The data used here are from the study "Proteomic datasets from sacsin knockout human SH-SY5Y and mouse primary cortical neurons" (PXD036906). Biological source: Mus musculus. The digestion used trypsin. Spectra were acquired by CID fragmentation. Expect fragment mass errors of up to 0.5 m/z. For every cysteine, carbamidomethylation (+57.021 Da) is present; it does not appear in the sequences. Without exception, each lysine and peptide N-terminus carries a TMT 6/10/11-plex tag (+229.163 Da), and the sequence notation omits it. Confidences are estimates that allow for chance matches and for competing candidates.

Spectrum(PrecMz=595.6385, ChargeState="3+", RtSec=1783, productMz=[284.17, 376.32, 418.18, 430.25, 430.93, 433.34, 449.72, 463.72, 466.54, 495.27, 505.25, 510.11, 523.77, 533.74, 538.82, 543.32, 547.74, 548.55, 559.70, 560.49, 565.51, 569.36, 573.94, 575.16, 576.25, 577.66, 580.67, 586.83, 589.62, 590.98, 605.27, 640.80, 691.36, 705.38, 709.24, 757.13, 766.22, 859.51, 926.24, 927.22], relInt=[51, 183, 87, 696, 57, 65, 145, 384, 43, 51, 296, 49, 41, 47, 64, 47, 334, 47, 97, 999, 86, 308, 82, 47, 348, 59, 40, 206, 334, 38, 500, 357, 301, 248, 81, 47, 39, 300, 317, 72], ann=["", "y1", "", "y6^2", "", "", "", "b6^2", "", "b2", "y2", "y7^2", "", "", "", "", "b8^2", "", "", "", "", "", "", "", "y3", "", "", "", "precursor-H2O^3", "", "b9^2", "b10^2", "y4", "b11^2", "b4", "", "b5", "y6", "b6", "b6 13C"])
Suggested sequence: HQVN[Deamidated]GCPADAEK
Reliability: high, 95%
Modified residues: deamidation on N4
Precursor mass error: +0.4 ppm
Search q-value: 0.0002